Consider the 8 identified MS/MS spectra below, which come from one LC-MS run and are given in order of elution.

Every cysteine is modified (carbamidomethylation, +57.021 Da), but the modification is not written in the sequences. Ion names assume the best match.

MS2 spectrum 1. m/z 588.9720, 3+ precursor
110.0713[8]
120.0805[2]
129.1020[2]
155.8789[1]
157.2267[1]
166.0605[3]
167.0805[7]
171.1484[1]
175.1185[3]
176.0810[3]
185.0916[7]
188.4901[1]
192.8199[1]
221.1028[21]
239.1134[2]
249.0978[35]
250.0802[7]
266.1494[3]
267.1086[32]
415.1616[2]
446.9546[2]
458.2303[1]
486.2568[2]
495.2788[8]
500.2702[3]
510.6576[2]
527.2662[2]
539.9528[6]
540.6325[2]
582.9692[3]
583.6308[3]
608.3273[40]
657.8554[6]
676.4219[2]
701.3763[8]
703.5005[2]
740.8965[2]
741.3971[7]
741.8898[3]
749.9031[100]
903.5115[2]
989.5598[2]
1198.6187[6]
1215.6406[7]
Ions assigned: [(110.0713, "imm(H)"), (120.0805, "imm(F)"), (167.0805, "internal-PS-H2O"), (175.1185, "y1"), (185.0916, "internal-PS"), (239.1134, "a2"), (249.0978, "b2-H2O"), (267.1086, "b2"), (495.2788, "y8++"), (500.2702, "y13+++"), (582.9692, "parent-H2O+++"), (608.3273, "y10++"), (657.8554, "y11++"), (676.4219, "y5"), (701.3763, "y12++"), (740.8965, "y13-H2O++"), (741.3971, "y13-NH3++"), (749.9031, "y13++"), (989.5598, "y8"), (1198.6187, "y10-NH3"), (1215.6406, "y10")]
First choice: EHPSVPESPEFVRVR, 99%

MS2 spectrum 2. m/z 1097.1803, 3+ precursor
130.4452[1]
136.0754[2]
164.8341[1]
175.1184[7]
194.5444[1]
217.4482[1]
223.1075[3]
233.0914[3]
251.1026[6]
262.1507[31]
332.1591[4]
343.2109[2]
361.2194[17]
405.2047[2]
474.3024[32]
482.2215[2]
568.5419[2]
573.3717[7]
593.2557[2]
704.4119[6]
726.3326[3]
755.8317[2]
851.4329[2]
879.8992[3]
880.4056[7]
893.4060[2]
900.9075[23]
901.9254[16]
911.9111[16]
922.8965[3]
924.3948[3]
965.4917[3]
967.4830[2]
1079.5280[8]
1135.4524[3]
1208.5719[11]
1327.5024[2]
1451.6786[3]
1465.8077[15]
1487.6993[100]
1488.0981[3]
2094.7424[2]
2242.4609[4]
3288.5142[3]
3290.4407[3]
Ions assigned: [(136.0754, "imm(Y)"), (175.1184, "y1"), (223.1075, "internal-YS-CO"), (233.0914, "internal-YS-H2O"), (251.1026, "internal-YS"), (262.1507, "y2"), (343.2109, "y3-H2O"), (361.2194, "y3"), (474.3024, "y4"), (573.3717, "y5"), (704.4119, "y6"), (726.3326, "y12++"), (900.9075, "y15++"), (965.4917, "y8"), (1079.5280, "y9"), (1208.5719, "y10")]
First choice: MYSRDYVYVRRYSVDQENNM(+15.99)MVLVSR, 85% or none of these, 15%

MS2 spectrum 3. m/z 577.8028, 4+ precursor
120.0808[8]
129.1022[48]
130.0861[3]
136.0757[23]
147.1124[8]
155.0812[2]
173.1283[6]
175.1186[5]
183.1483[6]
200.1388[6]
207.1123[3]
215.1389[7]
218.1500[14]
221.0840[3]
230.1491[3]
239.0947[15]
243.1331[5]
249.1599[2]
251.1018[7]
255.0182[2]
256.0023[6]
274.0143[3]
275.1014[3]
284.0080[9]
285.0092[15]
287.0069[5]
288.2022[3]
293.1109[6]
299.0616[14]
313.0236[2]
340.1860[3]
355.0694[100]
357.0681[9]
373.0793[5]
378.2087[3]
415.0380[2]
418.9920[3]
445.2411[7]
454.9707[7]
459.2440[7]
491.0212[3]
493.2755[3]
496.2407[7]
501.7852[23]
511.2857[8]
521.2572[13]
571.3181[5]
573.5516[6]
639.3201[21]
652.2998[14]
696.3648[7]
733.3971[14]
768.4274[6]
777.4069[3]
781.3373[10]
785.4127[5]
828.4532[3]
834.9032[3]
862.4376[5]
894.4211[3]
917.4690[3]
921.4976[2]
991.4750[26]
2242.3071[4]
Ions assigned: [(129.1022, "y1-H2O"), (130.0861, "y1-NH3"), (136.0757, "imm(Y)"), (147.1124, "y1"), (200.1388, "y2-H2O"), (218.1500, "y2"), (340.1860, "internal-PLE"), (496.2407, "y9++"), (521.2572, "y5"), (573.5516, "parent-NH3++++"), (639.3201, "y12++"), (652.2998, "y6"), (777.4069, "y14++"), (781.3373, "y7"), (834.9032, "y15++"), (894.4211, "y8"), (991.4750, "y9")]
First choice: (+42.01)-EIKVKDYISAKPLEMSSEAK, 90%

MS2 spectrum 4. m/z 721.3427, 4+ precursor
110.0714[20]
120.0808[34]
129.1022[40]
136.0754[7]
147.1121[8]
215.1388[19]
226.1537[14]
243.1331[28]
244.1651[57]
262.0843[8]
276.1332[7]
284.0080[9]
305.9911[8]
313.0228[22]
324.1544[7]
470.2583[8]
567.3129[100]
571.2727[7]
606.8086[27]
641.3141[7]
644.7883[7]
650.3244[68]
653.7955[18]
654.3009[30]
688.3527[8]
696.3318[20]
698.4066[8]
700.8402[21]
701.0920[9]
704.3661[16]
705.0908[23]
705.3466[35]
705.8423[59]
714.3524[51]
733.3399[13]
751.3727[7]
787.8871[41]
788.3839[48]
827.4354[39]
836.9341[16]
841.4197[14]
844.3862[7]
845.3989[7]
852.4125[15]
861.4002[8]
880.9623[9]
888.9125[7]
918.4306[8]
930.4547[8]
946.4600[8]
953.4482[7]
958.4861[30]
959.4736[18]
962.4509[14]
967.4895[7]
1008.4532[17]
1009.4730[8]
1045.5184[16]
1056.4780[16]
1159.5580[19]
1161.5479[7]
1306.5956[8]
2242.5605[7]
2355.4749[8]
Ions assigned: [(110.0714, "imm(H)"), (120.0808, "imm(F)"), (129.1022, "y1-H2O"), (147.1121, "y1"), (215.1388, "internal-LE-CO"), (226.1537, "y2-H2O"), (243.1331, "internal-LE"), (244.1651, "y2"), (262.0843, "internal-NM(+15.99)"), (276.1332, "internal-FQ"), (324.1544, "internal-PPE"), (470.2583, "y4"), (567.3129, "y5"), (606.8086, "y11++"), (641.3141, "y12-H2O++"), (650.3244, "y12++"), (704.3661, "y6"), (705.3466, "y13-H2O++"), (705.8423, "y13-NH3++"), (714.3524, "y13++"), (787.8871, "y14++"), (788.3839, "y14++ 13C"), (841.4197, "y7"), (861.4002, "y15++"), (918.4306, "y16++"), (1161.5479, "b9")]
First choice: (+42.01)-MKRLEEMSNM(+15.99)FQSSGVQHHPPEPK, 85% or (+42.01)-M(+15.99)KRLEEMSNMFQSSGVQHHPPEPK, 10% or (+42.01)-MKRLEEM(+15.99)SNMFQSSGVQHHPPEPK, 5%
The doubt is over which residue is modified.

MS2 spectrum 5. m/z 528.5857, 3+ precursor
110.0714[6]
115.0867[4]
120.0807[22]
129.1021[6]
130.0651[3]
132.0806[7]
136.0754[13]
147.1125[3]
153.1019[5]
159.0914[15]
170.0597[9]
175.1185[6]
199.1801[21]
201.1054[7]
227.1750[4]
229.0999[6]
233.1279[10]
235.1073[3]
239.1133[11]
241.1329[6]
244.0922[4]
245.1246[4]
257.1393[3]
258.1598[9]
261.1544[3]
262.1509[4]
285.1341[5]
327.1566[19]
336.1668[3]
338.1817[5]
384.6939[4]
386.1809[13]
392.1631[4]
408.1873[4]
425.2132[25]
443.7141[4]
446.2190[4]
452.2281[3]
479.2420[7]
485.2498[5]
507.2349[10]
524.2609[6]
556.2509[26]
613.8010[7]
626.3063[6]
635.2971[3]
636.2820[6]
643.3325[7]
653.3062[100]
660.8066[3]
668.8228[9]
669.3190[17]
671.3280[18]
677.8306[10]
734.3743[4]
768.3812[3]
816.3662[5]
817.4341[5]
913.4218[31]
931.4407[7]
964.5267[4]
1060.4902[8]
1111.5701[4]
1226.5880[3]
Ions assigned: [(110.0714, "imm(H)"), (120.0807, "imm(F)"), (136.0754, "imm(Y)"), (159.0914, "imm(W)"), (175.1185, "y1"), (201.1054, "internal-PM-CO"), (229.0999, "internal-PM"), (239.1133, "internal-TH"), (245.1246, "y2-NH3"), (257.1393, "internal-HF-CO"), (258.1598, "a2"), (262.1509, "y2"), (285.1341, "internal-HF"), (327.1566, "y5++"), (336.1668, "b5++"), (338.1817, "internal-VTH"), (384.6939, "b6++"), (386.1809, "internal-THF"), (392.1631, "internal-YPM"), (408.1873, "y3-NH3"), (425.2132, "y3"), (485.2498, "internal-VTHF"), (524.2609, "b4"), (556.2509, "y4"), (635.2971, "y5-H2O"), (636.2820, "y5-NH3"), (643.3325, "a5"), (653.3062, "y5"), (671.3280, "b5"), (768.3812, "b6"), (816.3662, "y6"), (913.4218, "y7"), (931.4407, "b7"), (1060.4902, "y8")]
First choice: WVTHFPYPMYSR, 99%

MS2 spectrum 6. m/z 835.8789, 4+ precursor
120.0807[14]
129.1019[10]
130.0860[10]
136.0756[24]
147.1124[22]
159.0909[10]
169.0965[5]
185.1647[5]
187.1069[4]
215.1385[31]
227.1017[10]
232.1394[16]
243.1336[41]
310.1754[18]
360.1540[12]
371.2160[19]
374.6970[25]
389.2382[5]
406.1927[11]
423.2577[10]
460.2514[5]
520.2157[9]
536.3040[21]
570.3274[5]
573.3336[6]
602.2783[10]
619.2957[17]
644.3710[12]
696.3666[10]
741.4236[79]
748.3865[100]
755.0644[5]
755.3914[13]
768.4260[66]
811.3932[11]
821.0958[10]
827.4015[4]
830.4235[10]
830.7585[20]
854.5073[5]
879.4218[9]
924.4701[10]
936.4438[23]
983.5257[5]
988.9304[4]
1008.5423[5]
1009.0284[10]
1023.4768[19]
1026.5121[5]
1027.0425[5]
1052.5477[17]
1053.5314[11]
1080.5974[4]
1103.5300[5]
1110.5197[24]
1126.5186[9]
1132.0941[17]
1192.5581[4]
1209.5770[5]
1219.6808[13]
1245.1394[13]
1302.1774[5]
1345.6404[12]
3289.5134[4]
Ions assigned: [(120.0807, "imm(F)"), (129.1019, "y1-H2O"), (130.0860, "y1-NH3"), (136.0756, "imm(Y)"), (147.1124, "y1"), (159.0909, "imm(W)"), (360.1540, "internal-PDF"), (374.6970, "y6++"), (389.2382, "y3"), (536.3040, "y4"), (602.2783, "internal-PDFLE"), (748.3865, "y6"), (879.4218, "y7"), (936.4438, "y8"), (1023.4768, "y9"), (1110.5197, "y10"), (1192.5581, "y11-NH3"), (1209.5770, "y11")]
First choice: YSDNPQTVFPRYCVSWMVSSGMPDFLEK, 90%

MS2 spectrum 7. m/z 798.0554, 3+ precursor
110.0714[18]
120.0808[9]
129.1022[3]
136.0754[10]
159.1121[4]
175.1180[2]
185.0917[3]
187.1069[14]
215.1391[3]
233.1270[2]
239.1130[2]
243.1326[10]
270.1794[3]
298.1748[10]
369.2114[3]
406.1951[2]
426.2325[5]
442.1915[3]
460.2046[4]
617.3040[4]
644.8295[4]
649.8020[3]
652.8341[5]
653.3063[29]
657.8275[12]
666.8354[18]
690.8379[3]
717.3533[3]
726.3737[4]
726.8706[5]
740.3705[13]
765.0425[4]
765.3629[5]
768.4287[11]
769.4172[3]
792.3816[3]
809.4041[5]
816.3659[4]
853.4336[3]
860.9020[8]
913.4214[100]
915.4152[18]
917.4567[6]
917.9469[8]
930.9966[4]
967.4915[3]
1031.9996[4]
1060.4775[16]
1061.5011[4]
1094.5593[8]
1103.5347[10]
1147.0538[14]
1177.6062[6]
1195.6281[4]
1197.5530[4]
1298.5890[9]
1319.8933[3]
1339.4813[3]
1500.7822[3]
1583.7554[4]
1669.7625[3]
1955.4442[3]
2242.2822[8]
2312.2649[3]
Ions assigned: [(110.0714, "imm(H)"), (120.0808, "imm(F)"), (136.0754, "imm(Y)"), (159.1121, "a2"), (175.1180, "y1"), (187.1069, "b2"), (239.1130, "internal-TH"), (442.1915, "b5-H2O"), (460.2046, "b5"), (649.8020, "y10++"), (653.3063, "y5"), (657.8275, "b12-H2O++"), (666.8354, "b12++"), (740.3705, "b13++"), (792.3816, "y12++"), (809.4041, "b8"), (816.3659, "y6"), (860.9020, "y13++"), (913.4214, "y7"), (917.4567, "y14++"), (1060.4775, "y8"), (1094.5593, "b10"), (1103.5347, "y18++"), (1147.0538, "y19++"), (1177.6062, "b11-H2O"), (1195.6281, "b11"), (1197.5530, "y9"), (1298.5890, "y10"), (1583.7554, "y12")]
First choice: VSGSEVLHWVTHFPYPMYSR, 99%

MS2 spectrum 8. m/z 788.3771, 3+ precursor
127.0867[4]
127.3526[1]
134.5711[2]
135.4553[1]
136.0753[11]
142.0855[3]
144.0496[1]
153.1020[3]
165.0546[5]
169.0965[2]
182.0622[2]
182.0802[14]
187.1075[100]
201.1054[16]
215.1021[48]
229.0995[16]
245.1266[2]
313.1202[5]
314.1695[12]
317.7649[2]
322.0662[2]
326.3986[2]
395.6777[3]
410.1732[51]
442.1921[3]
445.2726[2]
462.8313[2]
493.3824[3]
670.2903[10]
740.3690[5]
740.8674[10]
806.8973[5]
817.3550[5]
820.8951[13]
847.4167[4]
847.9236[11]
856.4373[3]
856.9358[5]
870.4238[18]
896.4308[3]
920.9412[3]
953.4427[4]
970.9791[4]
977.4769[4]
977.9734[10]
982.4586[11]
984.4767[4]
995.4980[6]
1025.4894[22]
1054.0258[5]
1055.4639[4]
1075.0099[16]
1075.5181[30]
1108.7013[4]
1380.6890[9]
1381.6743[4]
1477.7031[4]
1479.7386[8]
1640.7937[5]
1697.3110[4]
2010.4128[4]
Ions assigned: [(136.0753, "imm(Y)"), (182.0802, "y1"), (187.1075, "a2"), (201.1054, "internal-PM-CO"), (215.1021, "b2"), (229.0995, "internal-PM"), (245.1266, "internal-FP"), (313.1202, "y2"), (314.1695, "b3"), (410.1732, "y3"), (670.2903, "y5"), (817.3550, "y6"), (847.4167, "b15++"), (953.4427, "y15++"), (977.4769, "b17++"), (1055.4639, "y8"), (1075.0099, "y18++"), (1075.5181, "y18++ 13C")]
First choice: DVVSGSEVLHWVTHFPYPMY, 90%

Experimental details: The sample was obtained from Homo sapiens. The technique used to fragment the peptides was HCD.